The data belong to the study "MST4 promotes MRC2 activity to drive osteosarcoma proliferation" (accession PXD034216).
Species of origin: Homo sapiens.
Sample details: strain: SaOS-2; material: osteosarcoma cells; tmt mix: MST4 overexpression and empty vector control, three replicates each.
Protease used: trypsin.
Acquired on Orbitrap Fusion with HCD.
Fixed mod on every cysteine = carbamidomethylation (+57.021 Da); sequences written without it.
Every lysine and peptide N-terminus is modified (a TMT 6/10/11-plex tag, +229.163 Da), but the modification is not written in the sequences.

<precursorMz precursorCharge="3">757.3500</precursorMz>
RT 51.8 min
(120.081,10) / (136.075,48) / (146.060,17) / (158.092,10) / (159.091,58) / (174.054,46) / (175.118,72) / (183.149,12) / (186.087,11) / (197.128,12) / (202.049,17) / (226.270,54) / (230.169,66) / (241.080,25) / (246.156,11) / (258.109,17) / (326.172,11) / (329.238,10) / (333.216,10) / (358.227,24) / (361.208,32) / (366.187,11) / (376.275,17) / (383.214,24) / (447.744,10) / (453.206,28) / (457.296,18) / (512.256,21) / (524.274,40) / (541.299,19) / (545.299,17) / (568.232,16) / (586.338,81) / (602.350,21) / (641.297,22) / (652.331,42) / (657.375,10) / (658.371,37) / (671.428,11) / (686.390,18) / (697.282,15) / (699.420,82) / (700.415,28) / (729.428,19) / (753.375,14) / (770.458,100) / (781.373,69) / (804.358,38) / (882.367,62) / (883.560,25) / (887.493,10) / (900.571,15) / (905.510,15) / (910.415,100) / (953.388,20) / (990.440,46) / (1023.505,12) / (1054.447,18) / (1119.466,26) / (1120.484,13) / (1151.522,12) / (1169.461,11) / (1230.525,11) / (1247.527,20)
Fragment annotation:
y1	175.118
y2	246.156
y3	383.214
y4	512.256
y5	641.297
y6	804.358
y7	990.440
b1	361.208
b2	524.274
b3	652.331
b4	781.373
b5	910.415
b6	1023.505
y1-NH3	158.092
y3-NH3	366.187
a1	333.216
a4	753.375
Imm-Y	136.075
Imm-W	159.091
tag ion	230.169
Peptide: MYQEEIQEWYEEHAR, 0.99
Modifications: only the fixed ones
Calculated mass: 2269.0313 Da
Precursor error: -1.4 ppm
Bonds covered: 13 of 14
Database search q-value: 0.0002
Source protein: Two pore channel protein 1 (TPCN1, Q9ULQ1)
Residues: 772-786
Organism: Homo sapiens
Neutral mass: 2269.028 Da